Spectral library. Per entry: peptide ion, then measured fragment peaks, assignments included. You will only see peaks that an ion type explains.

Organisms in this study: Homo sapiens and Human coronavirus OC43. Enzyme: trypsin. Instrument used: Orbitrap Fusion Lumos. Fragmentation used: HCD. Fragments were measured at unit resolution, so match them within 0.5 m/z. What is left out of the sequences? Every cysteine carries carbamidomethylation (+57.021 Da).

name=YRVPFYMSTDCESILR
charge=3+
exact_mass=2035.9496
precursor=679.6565
175.04 / 201 y1+
288.13 / 152 y2+
302.14 / 183 b2-H2O+
401.21 / 112 y3+
419.26 / 115 b3+
488.31 / 316 y4+
523.11 / 143 b8++
617.33 / 336 y5+
663.24 / 540 b5+
664.25 / 204 b5+ isotope
673.71 / 405 prec-H2O+++
761.63 / 122 y12++
777.28 / 451 y6+
826.37 / 999 b6+
827.45 / 370 b6+ isotope
892.35 / 515 y7+
957.33 / 332 b7+
958.17 / 127 b7+ isotope
993.66 / 536 y8+
1044.35 / 329 b8+
1045.38 / 232 b8+ isotope
1080.52 / 597 y9+
1081.60 / 287 y9+ isotope
1211.54 / 140 y10+
1212.54 / 107 y10+ isotope
Assignment confidence: almost certain, 99%